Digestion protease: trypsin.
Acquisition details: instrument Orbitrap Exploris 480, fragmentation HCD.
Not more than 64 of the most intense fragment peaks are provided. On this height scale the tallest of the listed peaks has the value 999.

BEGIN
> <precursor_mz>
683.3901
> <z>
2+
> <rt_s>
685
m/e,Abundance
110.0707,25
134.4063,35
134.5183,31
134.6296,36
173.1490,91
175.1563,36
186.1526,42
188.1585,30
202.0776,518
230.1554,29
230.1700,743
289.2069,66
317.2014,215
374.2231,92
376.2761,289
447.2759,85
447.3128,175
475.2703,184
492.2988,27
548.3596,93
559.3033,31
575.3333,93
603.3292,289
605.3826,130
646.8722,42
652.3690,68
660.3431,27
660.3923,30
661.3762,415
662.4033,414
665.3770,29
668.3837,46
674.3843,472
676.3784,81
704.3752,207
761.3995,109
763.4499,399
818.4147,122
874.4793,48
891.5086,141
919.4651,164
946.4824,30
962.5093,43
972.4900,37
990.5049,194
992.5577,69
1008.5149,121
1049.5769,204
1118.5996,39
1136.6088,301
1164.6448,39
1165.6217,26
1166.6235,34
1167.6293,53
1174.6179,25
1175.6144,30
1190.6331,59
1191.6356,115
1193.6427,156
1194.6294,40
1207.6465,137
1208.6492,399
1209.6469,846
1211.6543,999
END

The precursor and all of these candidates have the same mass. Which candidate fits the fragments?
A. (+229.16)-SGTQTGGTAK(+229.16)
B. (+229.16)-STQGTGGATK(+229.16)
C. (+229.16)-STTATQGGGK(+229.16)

Answer: A
Ion matches (b and y): 18 for A, 12 for B and 4 for C.

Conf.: 99%
Matched peaks: 376.2761 = y1, 447.3128 = y2, 548.3596 = y3, 605.3826 = y4, 662.4033 = y5, 763.4499 = y6, 891.5086 = y7, 992.5577 = y8, 1049.5769 = y9, 317.2014 = b1, 374.2231 = b2, 475.2703 = b3, 603.3292 = b4, 704.3752 = b5, 761.3995 = b6, 818.4147 = b7, 919.4651 = b8, 990.5049 = b9, 874.4793 = y7-NH3, 972.4900 = b9-H2O, 289.2069 = a1, 447.2759 = a3, 575.3333 = a4, 676.3784 = a5, 962.5093 = a9, 674.3843 = p-H2O 2+, 230.1700 = whole tag